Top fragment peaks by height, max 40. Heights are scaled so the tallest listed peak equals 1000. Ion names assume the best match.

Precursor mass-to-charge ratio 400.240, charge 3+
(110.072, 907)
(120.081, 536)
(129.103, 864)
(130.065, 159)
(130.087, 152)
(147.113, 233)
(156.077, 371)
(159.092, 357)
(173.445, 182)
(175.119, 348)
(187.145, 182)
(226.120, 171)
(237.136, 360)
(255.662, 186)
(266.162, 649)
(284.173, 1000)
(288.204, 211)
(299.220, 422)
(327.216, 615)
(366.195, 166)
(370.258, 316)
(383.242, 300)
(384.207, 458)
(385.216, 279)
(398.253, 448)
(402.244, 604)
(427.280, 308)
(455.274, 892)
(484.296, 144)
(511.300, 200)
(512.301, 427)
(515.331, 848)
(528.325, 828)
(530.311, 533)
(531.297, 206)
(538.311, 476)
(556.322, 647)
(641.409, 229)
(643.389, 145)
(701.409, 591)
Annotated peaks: y1 (147.113); y2 (284.173); y3 (383.242); y4 (530.311); y5 (643.389); b3 (327.216); b4 (398.253); b5 (455.274); b6 (556.322); y1-18 (129.103); y1-17 (130.087); y2-18 (266.162); y4-18 (512.301); y9-18(2+) (484.296); b6-18 (538.311); a3 (299.220); a4 (370.258); a5 (427.280); a6 (528.325); internal VH (237.136); internal FVH (384.207); immonium H (110.072); immonium F (120.081)
Peptide call: RGIAGTIFVHK
Reliability: confident
PTMs: none; Share of listed intensity explained: 69%; Backbone bonds with an ion: 8 of 10; Observed mass: 1197.698 Da

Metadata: The sample was obtained from Fusobacterium nucleatum subsp. nucleatum ATCC 23726. Sample details: strain: ATCC 23726. The proteins had been digested by trypsin. Tandem mass spectra were obtained on Orbitrap Fusion by means of HCD fragmentation.